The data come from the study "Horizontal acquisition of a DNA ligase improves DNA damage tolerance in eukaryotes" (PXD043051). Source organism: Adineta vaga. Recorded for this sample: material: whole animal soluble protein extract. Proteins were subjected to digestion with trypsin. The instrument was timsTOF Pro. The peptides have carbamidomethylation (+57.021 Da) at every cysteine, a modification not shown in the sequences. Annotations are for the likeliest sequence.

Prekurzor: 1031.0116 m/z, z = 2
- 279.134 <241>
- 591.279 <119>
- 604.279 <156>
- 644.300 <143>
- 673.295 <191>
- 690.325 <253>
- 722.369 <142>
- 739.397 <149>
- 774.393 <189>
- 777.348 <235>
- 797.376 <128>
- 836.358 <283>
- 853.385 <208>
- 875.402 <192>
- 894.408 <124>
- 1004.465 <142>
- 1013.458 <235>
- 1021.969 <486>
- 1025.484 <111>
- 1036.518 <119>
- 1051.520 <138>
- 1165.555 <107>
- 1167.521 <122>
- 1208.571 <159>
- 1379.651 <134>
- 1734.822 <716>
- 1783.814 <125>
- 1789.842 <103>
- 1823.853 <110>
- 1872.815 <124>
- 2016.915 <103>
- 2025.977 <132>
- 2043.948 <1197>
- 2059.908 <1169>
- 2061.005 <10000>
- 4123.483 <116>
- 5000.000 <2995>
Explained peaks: 604.279 = y(4)+ | 774.393 = y(6)+ | 1036.518 = y(8)+ | 1379.651 = y(11)+ | 690.325 = y(11)++ | 797.376 = b(6)+ | 1025.484 = b(8)+ | 2061.005 = parent+
Plausible peptides:
* KYYNLDIDYVGIWNER (confidence 0.90)
Formula: C96H137N23O28
Precursor mass error: +4.0 ppm
Backbone bonds with an ion: 5 of 15
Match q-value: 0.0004
Observed mass: 2060.009 Da